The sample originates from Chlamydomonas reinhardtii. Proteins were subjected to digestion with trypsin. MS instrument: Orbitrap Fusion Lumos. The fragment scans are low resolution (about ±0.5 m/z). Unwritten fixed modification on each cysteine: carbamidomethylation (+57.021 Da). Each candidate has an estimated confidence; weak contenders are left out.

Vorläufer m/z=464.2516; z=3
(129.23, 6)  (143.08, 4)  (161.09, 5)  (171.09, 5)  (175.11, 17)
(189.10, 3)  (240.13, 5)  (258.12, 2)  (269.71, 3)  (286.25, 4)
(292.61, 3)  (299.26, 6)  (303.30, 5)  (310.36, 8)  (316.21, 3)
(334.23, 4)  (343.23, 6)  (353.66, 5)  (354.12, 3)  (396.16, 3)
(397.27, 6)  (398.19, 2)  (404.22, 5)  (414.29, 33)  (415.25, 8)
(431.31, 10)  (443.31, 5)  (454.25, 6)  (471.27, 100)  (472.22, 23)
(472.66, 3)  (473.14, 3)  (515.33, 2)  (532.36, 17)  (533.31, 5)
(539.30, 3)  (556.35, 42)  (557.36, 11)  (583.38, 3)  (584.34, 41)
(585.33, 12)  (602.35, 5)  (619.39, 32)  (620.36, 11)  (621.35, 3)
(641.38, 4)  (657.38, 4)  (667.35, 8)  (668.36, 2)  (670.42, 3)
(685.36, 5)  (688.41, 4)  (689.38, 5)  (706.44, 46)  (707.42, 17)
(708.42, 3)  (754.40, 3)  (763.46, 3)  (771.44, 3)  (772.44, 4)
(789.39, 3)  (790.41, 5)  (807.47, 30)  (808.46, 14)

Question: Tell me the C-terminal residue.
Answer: That is arginine (R).

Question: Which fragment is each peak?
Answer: 175.11 = y1+, 303.30 = y2+, 431.31 = y3+, 532.36 = y4+, 619.39 = y5+, 706.44 = y6+, 807.47 = y7+, 404.22 = y7++, 299.26 = b3+, 414.29 = b4+, 471.27 = b5+, 584.34 = b6+, 685.36 = b7+, 343.23 = b7++, 772.44 = b8+, 286.25 = y2-NH3+, 515.33 = y4-NH3+, 602.35 = y5-NH3+, 397.27 = b4-NH3+, 454.25 = b5-NH3+, 667.35 = b7-H2O+, 754.40 = b8-H2O+, 129.23 = a1+, 415.25 = b4+ isotope, 472.22 = b5+ isotope, 533.31 = y4+ isotope, 585.33 = b6+ isotope, 620.36 = y5+ isotope, 707.42 = y6+ isotope, 808.46 = y7+ isotope

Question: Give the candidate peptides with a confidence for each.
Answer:
1. RAADGITSSTQKR (99%)

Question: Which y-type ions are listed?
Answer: y1, y2, y3, y4, y5, y6 and y7.